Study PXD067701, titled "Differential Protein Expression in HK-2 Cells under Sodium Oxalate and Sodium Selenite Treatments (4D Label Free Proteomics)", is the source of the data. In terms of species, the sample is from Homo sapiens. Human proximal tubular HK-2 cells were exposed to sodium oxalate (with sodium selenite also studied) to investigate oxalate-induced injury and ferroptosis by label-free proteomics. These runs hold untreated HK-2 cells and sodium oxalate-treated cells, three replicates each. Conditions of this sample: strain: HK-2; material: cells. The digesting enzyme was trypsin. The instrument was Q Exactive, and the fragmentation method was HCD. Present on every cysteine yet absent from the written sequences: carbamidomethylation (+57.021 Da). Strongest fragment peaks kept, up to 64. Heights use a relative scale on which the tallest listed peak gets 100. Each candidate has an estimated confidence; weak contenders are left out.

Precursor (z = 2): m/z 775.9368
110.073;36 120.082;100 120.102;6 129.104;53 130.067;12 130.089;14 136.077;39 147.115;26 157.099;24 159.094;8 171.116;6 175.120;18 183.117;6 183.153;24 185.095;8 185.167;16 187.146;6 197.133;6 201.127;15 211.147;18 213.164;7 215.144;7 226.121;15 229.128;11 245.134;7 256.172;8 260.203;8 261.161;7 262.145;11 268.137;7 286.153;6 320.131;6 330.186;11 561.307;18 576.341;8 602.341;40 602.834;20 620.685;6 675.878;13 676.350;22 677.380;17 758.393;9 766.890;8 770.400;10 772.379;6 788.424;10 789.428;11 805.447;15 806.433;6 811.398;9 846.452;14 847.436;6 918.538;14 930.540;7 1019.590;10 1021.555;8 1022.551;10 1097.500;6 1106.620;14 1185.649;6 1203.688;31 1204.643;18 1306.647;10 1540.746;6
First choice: LSFPSTLQTGTGTLK, confident, 99%
Modified residues: none
Elemental formula: C69H115N17O23
Calculated monoisotopic mass: 1549.8352 Da
Bonds covered: 10 of 14
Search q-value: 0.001
Measured neutral mass: 1549.859 Da
Identified fragments:
m/z 120.082: imm(F)
m/z 129.104: y1-H2O
m/z 602.341: y12²⁺
m/z 1203.688: y12
m/z 147.115: y1
m/z 677.380: y7
m/z 805.447: y8
m/z 201.127: b2
m/z 918.538: y9
m/z 130.089: y1-NH3
m/z 1106.620: y11
m/z 675.878: y13²⁺
m/z 330.186: b3-H2O
m/z 1019.590: y10
m/z 788.424: y8-NH3
m/z 576.341: y6
m/z 260.203: y2
m/z 183.117: b2-H2O
m/z 1185.649: y12-H2O